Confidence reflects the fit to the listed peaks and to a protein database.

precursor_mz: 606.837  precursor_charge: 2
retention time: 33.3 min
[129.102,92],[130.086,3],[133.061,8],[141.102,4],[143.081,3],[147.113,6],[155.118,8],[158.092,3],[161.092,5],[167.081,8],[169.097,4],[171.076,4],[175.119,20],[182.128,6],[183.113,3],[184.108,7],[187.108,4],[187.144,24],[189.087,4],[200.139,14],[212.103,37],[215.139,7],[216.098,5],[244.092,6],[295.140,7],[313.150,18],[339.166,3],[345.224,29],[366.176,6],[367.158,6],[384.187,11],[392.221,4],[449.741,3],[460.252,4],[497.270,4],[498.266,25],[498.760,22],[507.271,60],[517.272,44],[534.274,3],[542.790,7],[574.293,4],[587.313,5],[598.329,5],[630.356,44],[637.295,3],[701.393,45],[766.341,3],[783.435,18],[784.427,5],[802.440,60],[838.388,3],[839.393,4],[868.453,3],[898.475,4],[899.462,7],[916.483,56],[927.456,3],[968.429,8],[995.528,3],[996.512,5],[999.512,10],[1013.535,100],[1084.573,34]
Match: KAPNTALGDAVR, 99%
Intensity explained: 74%
Bond coverage: 10 of 11
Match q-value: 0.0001
Protein match: non-specific serine/threonine protein kinase (AXG93_3052s1160, A0A176WKW2)
Precursor neutral mass: 1211.659 Da
What each peak is: y10 (1013.535), y10++ (507.271), y8 (802.440), y9 (916.483), y7 (701.393), y6 (630.356), y5 (517.272), internal-PN (212.103), y11 (1084.573), y3 (345.224), y10-H2O++ (498.266), y10-NH3++ (498.760), y1 (175.119), internal-PNT (313.150), b2 (200.139), internal-APNT (384.187), internal-PN-CO (184.108), y11++ (542.790), y9-NH3 (899.462), internal-PNT-H2O (295.140), b2-H2O (182.128), internal-GDA (244.092), y8-H2O (784.427), internal-NT (216.098), parent-NH3++ (598.329), y10-NH3 (996.512), y9-H2O (898.475), internal-AP-CO (141.102), y4 (460.252), internal-PNTAL (497.270), internal-AP (169.097), b2-NH3 (183.113), y10-H2O (995.528), y11-NH3++ (534.274), y9-H2O++ (449.741), y1-NH3 (158.092), b9 (868.453)

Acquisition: Species sampled: Marchantia polymorpha. Protease: trypsin. Spectra from Orbitrap Exploris 480, fragmentation method HCD.